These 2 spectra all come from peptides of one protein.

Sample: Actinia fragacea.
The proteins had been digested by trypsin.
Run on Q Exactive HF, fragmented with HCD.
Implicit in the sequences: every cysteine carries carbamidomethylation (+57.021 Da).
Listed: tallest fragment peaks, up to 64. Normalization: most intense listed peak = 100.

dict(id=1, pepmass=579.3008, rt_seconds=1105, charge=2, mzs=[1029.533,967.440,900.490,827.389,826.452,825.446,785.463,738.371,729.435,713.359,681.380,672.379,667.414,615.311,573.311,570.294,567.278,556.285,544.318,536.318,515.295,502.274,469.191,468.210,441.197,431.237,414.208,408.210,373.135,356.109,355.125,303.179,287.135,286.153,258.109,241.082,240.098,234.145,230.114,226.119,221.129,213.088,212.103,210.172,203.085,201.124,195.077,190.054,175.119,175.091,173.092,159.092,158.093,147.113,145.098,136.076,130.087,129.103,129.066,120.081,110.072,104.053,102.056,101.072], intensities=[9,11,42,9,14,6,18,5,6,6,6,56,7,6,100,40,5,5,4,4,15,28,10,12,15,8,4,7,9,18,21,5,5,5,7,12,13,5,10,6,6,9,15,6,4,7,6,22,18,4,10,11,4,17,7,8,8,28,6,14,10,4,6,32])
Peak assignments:
175.119  y1 +R
303.179  y2 +Q
431.237  y3 +Q
502.274  y4 +A
573.311  y5 +A
672.379  y6 +V
785.463  y7 +L
900.490  y8 +D
1029.533  y9 +E
258.109  b2 +QE
373.135  b3 +D
158.093  y1-NH3
286.153  y2-NH3
414.208  y3-NH3
556.285  y5-NH3
240.098  b2-H2O
241.082  b2-NH3
355.125  b3-H2O
356.109  b3-NH3
468.210  b4-H2O
469.191  b4-NH3
567.278  b5-H2O
101.072  a1
230.114  a2
570.294  parent-H2O^2
102.056  imm E
Hits:
  QEDLVAAQQR (99%)

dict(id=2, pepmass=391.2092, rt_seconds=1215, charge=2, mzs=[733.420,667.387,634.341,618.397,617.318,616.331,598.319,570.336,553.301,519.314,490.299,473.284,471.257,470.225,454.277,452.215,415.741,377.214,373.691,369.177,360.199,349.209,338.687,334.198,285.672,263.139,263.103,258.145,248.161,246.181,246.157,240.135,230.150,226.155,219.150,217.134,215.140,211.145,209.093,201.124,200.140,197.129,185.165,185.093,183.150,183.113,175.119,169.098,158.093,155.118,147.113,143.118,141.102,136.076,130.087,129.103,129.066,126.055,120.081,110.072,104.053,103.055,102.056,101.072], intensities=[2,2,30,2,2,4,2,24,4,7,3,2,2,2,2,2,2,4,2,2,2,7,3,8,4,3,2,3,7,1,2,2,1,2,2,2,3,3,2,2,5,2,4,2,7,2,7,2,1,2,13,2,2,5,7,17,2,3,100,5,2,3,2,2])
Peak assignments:
147.113  y1 +K
248.161  y2 +T
349.209  y3 +T
519.314  y5 +GL
634.341  y6 +D
263.103  b2 +FD
129.103  y1-H2O
130.087  y1-NH3
230.150  y2-H2O
616.331  y6-H2O
617.318  y6-NH3
197.129  LT-H2O internal
215.140  LT internal
120.081  imm F
Hits:
  FDGLTTK (98%)

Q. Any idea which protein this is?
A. Major antigen-like (LOC116302482, A0A6P8ILJ0, Actinia tenebrosa).